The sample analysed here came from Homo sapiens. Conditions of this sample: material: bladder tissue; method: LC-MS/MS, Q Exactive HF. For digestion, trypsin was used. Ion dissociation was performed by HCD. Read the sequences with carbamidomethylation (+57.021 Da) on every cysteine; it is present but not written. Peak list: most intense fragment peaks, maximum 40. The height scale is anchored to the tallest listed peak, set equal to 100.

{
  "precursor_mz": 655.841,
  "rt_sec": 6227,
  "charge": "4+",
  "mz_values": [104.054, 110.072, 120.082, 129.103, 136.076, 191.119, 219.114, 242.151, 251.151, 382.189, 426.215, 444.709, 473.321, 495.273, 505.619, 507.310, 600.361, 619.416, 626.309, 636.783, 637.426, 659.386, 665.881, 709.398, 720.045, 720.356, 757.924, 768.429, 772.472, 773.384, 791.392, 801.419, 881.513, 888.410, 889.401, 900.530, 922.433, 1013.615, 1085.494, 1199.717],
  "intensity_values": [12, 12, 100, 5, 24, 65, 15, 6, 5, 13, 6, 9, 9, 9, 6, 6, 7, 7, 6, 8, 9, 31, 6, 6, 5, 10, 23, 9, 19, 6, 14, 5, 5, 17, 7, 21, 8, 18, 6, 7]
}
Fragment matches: immonium M (104.054) | immonium H (110.072) | immonium F (120.082) | y1-H2O (129.103) | a2 (191.119) | b2 (219.114) | int. LQ (242.151) | int. HL (251.151) | int. PFH (382.189) | y4 (473.321) | int. PFHL (495.273) | y14^3+ (505.619) | y9^2+ (507.310) | y11^2+ (600.361) | y6 (659.386) | y12^2+ (665.881) | y13^2+ (709.398) | y19^3+ (720.045) | y14^2+ (757.924) | y7 (772.472) | int. PFHLMF (773.384) | y21^3+ (801.419) | y8 (900.530) | y9 (1013.615) | y11 (1199.717)
Putative IDs:
1. AFPFHLMFDPSMSVLQLGEGLRK - secure
PTMs: none
Formula: C121H186N30O31S2
Monoisotopic mass: 2619.3342 Da
Bonds covered: 11 of 22
Source protein: Guanylate cyclase soluble subunit alpha-2 (GUCY1A2, P33402)
Protein positions: 326-348
Precursor neutral mass: 2619.335 Da
Residues whose order the peaks leave open: A1-F2, P3-F4, H5-D9, S13-V14, G18-E19, G20-K23